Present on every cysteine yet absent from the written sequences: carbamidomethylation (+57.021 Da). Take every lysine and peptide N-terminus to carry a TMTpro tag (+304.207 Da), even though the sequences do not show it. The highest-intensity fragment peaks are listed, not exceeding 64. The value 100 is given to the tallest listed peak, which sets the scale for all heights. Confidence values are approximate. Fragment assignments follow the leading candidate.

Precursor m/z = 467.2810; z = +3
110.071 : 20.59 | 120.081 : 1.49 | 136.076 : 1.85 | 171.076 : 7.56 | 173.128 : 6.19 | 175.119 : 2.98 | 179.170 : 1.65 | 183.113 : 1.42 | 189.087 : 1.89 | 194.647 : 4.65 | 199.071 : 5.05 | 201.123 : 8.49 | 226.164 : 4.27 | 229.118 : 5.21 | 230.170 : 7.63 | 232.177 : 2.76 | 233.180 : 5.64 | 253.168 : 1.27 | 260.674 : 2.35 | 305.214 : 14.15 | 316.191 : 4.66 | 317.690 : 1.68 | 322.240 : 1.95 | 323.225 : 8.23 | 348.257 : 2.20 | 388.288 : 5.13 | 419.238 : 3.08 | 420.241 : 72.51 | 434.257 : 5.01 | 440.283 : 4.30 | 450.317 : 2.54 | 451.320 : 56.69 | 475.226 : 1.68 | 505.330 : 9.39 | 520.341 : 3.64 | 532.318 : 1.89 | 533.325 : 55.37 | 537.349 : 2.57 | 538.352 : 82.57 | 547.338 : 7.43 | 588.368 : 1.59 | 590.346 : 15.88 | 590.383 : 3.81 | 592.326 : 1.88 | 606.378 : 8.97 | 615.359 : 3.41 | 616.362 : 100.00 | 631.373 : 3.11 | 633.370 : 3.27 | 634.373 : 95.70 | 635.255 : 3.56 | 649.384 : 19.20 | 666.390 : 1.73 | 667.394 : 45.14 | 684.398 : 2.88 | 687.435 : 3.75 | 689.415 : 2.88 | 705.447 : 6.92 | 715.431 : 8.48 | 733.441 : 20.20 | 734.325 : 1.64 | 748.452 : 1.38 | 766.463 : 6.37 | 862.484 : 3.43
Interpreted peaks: 451.320 (y1+ +K) | 226.164 (y1++) | 538.352 (y2+ +S) | 667.394 (y3+ +E) | 766.463 (y4+ +V) | 434.257 (y5++ +T) | 420.241 (b1+ +D) | 533.325 (b2+ +I) | 634.373 (b3+ +T) | 733.441 (b4+ +V) | 862.484 (b5+ +E) | 520.341 (y2-H2O+) | 260.674 (y2-H2O++) | 649.384 (y3-H2O+) | 748.452 (y4-H2O+) | 616.362 (b3-H2O+) | 715.431 (b4-H2O+) | 505.330 (a2+) | 606.378 (a3+) | 705.447 (a4+) | 173.128 (int(TV-CO)) | 183.113 (int(TV-H2O)) | 201.123 (int(TV)) | 229.118 (int(VE)) | 305.214 (tag ion)
Candidate: DITVESK (prob. 99%)
PTMs: only the fixed ones; Chemical formula: C49[13C]14H108N10[15N]4O20; Theoretical neutral mass: 1398.8215 Da; Precursor mass error: -0.3 ppm; Backbone bonds with an ion: 6 of 6; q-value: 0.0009; Organism: Rattus norvegicus; Measured neutral mass: 1398.821 Da; Stretches of unproven order: none

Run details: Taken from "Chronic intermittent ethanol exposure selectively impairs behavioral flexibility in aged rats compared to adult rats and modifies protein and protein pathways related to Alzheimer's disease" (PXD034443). The sample is from Rattus norvegicus. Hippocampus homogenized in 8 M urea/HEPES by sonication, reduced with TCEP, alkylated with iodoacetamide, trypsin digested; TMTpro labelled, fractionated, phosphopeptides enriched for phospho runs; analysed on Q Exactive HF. Recorded for this sample: material: hippocampus; time: aged (70 weeks old at start); tmt mix: ethanol gavage and water gavage rats; fraction: 21. Cleavage enzyme: trypsin. MS instrument: Q Exactive HF.